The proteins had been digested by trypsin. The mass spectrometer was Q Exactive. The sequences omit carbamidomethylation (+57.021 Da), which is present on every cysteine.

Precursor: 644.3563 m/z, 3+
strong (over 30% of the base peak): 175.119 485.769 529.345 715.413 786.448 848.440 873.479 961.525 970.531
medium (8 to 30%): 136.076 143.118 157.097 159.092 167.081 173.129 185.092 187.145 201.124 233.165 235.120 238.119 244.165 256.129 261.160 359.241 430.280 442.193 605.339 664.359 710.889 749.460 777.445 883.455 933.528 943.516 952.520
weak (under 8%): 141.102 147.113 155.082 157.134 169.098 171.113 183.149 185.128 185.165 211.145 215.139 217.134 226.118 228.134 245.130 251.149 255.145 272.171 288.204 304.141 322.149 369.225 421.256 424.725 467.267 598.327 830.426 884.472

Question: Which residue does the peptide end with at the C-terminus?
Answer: Arginine [R].

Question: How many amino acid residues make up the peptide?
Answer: Its length is 19 residues.

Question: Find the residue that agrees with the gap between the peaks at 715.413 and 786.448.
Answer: Taking the difference yields 71.035, in agreement with alanine (A), residue mass 71.037.

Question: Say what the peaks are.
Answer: y1 = 175.119 | y3 = 359.241 | y4 = 430.280 | y5 = 529.345 | y7 = 715.413 | y8 = 786.448 | y9 = 873.479 | y10 = 970.531 | y10++ = 485.769 | b2 = 185.092 | b3 = 322.149 | b6 = 605.339 | b8 = 848.440 | b8++ = 424.725 | b9 = 961.525 | y10-H2O = 952.520 | b2-H2O = 167.081 | b3-H2O = 304.141 | b8-H2O = 830.426 | b9-H2O = 943.516 | a2 = 157.097 | a9 = 933.528 | internal-LG-CO = 143.118 | internal-AL-CO = 157.134 | internal-LG = 171.113 | internal-LP-CO = 183.149 | internal-AL = 185.128 | internal-LP = 211.145 | internal-PH = 235.120 | internal-PSA-H2O = 238.119 | internal-HL = 251.149 | internal-PSA = 256.129 | internal-HLGL = 421.256 | internal-PSAAD = 442.193 | immonium W = 159.092

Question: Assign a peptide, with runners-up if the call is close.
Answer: SPHLGLWGLPSAADVALAR (confidence 0.99)

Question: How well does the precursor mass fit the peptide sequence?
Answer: m/z calculated: 644.3548. Resulting error: +2.4 ppm.

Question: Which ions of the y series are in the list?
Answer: y1, y3, y4, y5, y7, y8, y9 and y10.